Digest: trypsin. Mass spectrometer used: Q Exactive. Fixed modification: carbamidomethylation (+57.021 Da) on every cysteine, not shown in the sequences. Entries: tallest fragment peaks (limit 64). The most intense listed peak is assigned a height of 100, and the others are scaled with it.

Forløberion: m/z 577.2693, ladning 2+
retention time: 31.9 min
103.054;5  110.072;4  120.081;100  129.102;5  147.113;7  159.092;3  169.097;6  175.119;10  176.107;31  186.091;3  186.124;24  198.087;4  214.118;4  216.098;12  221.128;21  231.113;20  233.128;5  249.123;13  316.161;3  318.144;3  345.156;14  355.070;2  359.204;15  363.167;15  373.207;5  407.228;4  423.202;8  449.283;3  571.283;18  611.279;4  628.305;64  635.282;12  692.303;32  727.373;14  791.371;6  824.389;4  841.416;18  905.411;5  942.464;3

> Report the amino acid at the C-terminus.
Arginine, symbol R.

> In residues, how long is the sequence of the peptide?
The peptide is 10 residues long.

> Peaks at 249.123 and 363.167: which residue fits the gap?
The gap is 114.044, which matches asparagine (N), residue mass 114.043.

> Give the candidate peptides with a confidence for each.
#1 FTNVGPDTM[Oxidation]R (0.99)

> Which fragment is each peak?
y1 +R = 175.12 | y3 +TM[Oxidation] = 423.20 | y5 +PD = 635.28 | y5 2+ = 318.14 | y6 +G = 692.30 | y7 +V = 791.37 | y8 +N = 905.41 | b2 +FT = 249.12 | b3 +N = 363.17 | y3-CH4SO = 359.20 | y5-CH4SO = 571.28 | y6-CH4SO = 628.31 | y7-CH4SO = 727.37 | y8-CH4SO = 841.42 | y9-CH4SO = 942.46 | b2-H2O = 231.11 | b3-H2O = 345.16 | a2 = 221.13 | internal NV-CO = 186.12 | internal TN-H2O = 198.09 | internal NV = 214.12 | internal TN = 216.10 | imm F = 120.08

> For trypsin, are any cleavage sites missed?
There are none.